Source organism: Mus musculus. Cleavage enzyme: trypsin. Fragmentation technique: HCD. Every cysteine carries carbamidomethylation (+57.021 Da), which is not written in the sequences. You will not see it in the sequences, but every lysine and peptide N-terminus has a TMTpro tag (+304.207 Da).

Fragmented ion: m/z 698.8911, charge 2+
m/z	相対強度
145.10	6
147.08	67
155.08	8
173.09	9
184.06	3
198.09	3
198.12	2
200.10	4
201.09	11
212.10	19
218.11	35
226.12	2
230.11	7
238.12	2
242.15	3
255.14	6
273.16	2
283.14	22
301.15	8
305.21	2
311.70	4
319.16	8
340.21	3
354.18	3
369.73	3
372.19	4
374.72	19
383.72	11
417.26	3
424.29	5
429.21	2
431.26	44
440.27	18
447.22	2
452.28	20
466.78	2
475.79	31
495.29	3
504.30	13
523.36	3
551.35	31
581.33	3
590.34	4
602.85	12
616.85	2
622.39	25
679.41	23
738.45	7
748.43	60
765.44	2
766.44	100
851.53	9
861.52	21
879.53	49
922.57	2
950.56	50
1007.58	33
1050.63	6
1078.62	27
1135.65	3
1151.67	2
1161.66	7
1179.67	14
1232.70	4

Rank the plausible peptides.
{"FVAGSLAGATAQ": "99%"}

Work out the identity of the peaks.
147.08 -> y1, 218.11 -> y2, 319.16 -> y3, 447.22 -> y5, 452.28 -> b1, 551.35 -> b2, 622.39 -> b3, 679.41 -> b4, 766.44 -> b5, 879.53 -> b6, 950.56 -> b7, 1007.58 -> b8, 1078.62 -> b9, 1179.67 -> b10, 200.10 -> y2-H2O, 201.09 -> y2-NH3, 301.15 -> y3-H2O, 372.19 -> y4-H2O, 429.21 -> y5-H2O, 748.43 -> b5-H2O, 861.52 -> b6-H2O, 1161.66 -> b10-H2O, 1232.70 -> b11-H2O, 424.29 -> a1, 523.36 -> a2, 738.45 -> a5, 851.53 -> a6, 922.57 -> a7, 1050.63 -> a9, 1151.67 -> a10, 145.10 -> AT-CO internal, 155.08 -> AT-H2O internal, 173.09 -> AT internal, 212.10 -> GAT-H2O internal, 230.11 -> GAT internal, 242.15 -> LAG internal, 305.21 -> intact tag

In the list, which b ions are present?
b1, b2, b3, b4, b5, b6, b7, b8, b9 and b10.

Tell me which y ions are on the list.
y1, y2, y3 and y5.

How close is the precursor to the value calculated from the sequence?
The error is -0.4 ppm relative to the theoretical m/z of 698.8914.

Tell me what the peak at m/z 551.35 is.
What appears at m/z 551.35 is b2, namely the first 2 residues (FV), charge 1+.